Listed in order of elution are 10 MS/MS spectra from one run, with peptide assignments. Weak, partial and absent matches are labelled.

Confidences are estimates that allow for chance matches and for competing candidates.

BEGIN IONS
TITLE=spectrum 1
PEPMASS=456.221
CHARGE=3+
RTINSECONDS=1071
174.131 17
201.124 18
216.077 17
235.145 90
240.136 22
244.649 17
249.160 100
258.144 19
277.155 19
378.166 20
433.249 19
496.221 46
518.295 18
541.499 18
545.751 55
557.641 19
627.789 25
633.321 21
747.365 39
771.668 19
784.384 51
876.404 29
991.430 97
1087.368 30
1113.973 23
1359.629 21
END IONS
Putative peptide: no peptide assigned
Measured neutral mass: 1365.641 Da

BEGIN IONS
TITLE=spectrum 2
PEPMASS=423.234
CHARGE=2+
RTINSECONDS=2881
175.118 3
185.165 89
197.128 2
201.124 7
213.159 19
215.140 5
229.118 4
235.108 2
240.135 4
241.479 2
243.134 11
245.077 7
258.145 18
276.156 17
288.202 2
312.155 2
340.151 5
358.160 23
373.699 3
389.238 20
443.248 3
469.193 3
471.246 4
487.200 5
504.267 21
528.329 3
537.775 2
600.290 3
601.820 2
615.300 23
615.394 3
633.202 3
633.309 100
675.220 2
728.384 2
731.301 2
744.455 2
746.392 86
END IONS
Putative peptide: VLEDLEK
Certainty: moderate, 65%
Alternatives: VIEDIEK (very low, 25%)
Measured neutral mass: 844.453 Da
Interpreted peaks (first sequence):
ion	m/z
a2	185.165
DL-CO internal	201.124
b2	213.159
LE-CO internal	215.140
DL internal	229.118
LE internal	243.134
ED internal	245.077
y2-H2O	258.145
y2	276.156
LED-H2O internal	340.151
LED internal	358.160
y6 2+	373.699
y3	389.238
LEDL internal	471.246
EDLE internal	487.200
y4	504.267
y5-H2O	615.300
y5	633.309
y6-H2O	728.384
y6	746.392

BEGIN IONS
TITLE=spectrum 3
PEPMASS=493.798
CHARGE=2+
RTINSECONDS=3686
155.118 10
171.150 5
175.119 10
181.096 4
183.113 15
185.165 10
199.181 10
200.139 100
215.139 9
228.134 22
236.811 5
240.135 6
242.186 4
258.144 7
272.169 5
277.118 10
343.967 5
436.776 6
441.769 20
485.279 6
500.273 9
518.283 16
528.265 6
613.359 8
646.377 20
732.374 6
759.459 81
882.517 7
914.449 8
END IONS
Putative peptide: NILKELEK
Certainty: high, 85%
Alternatives: nothing close
Theoretical neutral mass: 985.5808 Da | Measured neutral mass: 985.581 Da | Order not shown by the fragments: E5-K8
Interpreted peaks:
ion	m/z
a2	200.139
b2	228.134
LK internal	242.186
y2-H2O	258.144
y7 2+	436.776
y4-H2O	500.273
y4	518.283
y5	646.377
y6	759.459

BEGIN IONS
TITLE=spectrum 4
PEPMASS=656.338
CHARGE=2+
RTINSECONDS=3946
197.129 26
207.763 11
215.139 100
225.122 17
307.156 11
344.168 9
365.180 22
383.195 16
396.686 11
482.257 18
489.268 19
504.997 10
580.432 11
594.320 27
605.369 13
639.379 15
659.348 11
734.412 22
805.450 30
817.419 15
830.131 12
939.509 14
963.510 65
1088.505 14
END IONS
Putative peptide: no confident match
Measured neutral mass: 1310.661 Da

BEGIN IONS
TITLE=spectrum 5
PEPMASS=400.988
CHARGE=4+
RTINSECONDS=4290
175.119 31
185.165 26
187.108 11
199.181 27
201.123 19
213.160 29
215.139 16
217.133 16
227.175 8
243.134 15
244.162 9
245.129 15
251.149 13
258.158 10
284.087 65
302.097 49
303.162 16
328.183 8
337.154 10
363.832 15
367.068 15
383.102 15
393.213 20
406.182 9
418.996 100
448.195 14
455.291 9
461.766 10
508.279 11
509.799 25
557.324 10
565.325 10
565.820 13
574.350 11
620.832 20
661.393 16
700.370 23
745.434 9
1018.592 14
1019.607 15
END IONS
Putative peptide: VLLEQPFIKEEKK
Certainty: moderate, 70%
Alternatives: nothing close
Measured neutral mass: 1599.923 Da
Interpreted peaks:
ion	m/z
a2	185.165
b2	213.160
b4	455.291
y8 2+	509.799
y5	661.393
y8	1018.592

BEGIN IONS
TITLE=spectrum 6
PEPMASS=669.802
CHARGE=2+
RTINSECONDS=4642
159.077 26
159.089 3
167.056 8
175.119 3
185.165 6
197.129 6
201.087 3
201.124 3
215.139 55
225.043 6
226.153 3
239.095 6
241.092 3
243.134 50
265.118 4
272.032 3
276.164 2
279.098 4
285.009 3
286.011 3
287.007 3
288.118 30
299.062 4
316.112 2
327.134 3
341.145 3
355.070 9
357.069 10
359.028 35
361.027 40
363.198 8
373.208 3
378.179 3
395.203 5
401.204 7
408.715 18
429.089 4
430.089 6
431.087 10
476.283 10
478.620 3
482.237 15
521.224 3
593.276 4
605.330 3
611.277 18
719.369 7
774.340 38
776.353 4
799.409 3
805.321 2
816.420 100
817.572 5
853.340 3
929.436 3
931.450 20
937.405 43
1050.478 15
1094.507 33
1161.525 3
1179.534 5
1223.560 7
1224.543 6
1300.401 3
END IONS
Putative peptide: unidentified
Measured neutral mass: 1337.589 Da
Seems to contain ions of: LEYDPNELSTR [z=2] - y1 175.119, b2 243.134, y3 363.198, y4 476.283, b4 521.224, y5 605.330, y6 719.369, y7 816.420, y8 931.450, y9 1094.507, y10 1223.560

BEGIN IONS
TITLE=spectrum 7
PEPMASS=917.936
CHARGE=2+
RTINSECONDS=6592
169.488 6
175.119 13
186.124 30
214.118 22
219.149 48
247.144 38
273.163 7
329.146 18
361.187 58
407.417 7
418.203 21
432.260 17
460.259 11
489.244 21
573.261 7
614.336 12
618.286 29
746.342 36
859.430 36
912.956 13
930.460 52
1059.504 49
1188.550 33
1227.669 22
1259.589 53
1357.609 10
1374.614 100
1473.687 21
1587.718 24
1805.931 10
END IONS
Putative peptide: not identified
Measured neutral mass: 1833.857 Da
Seems to contain ions of: FVNVDAEEALQEANER [z=2] - y1 175.119, b2 247.144, b3 361.187, y3 418.203, b4 460.259, y4 489.244, y5 618.286, y6 746.342, y7 859.430, y8 930.460, y9 1059.504, y10 1188.550, y11 1259.589, y12 1374.614, y13 1473.687, y14 1587.718

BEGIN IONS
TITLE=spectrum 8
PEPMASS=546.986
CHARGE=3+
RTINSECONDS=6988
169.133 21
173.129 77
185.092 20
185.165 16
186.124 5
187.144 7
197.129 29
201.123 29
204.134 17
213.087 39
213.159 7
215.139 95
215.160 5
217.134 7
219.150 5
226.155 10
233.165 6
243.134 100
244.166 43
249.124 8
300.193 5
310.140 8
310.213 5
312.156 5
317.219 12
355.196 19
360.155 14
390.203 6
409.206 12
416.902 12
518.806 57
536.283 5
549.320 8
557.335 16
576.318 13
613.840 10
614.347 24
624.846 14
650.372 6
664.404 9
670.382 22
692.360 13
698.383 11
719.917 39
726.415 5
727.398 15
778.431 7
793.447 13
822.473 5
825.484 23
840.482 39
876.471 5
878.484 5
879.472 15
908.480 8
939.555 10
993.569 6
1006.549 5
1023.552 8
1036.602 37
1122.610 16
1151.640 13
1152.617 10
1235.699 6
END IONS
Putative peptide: TVVIELRVDPAELGK
Certainty: high, 95%
Alternatives: nothing close
Theoretical neutral mass: 1637.9352 Da | Protein's organism: Aquifex aeolicus | Measured neutral mass: 1637.936 Da | Order not shown by the fragments: T1-V2, L6-D9, P10-E12, G14-K15
Interpreted peaks:
ion	m/z
a2	173.129
y2-H2O	186.124
b2	201.123
y2	204.134
b3	300.193
VDP internal	312.156
y3	317.219
y10 2+	549.320
y11 2+	613.840
y6	614.347
y12 2+	670.382
y13 2+	719.917

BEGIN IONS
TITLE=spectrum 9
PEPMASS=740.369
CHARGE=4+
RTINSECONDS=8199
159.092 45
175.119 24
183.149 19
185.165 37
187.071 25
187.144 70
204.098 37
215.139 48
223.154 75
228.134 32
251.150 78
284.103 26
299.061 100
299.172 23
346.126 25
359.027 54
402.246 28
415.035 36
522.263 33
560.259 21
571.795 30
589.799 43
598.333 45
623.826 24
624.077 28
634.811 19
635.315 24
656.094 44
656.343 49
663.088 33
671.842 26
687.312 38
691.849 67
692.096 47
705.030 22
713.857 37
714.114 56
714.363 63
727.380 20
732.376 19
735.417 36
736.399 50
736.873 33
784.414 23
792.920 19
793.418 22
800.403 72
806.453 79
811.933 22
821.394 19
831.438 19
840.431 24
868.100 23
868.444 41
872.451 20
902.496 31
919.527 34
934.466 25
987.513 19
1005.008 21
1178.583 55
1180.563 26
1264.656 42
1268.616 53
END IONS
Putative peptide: not identified
Measured neutral mass: 2957.447 Da

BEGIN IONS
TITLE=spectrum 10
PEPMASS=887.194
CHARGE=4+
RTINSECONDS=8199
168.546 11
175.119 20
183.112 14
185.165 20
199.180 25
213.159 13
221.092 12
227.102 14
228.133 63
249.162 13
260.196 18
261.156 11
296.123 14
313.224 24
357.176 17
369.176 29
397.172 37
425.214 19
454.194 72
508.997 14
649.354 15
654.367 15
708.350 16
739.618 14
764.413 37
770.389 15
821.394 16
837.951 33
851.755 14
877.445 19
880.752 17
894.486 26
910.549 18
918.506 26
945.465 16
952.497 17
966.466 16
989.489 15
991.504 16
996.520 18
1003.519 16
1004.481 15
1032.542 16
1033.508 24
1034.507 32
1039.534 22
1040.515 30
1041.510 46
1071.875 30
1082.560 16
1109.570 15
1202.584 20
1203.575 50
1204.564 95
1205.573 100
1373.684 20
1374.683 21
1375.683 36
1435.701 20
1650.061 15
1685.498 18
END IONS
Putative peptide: not identified
Measured neutral mass: 3544.747 Da

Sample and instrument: The sample was prepared from Aquifex aeolicus. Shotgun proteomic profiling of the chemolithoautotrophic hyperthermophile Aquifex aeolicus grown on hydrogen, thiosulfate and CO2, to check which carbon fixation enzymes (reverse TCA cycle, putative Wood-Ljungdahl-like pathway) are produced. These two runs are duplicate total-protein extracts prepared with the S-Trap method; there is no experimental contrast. The protease here was trypsin. The peptide ions were fragmented by HCD; the mass spectrometer was Q Exactive.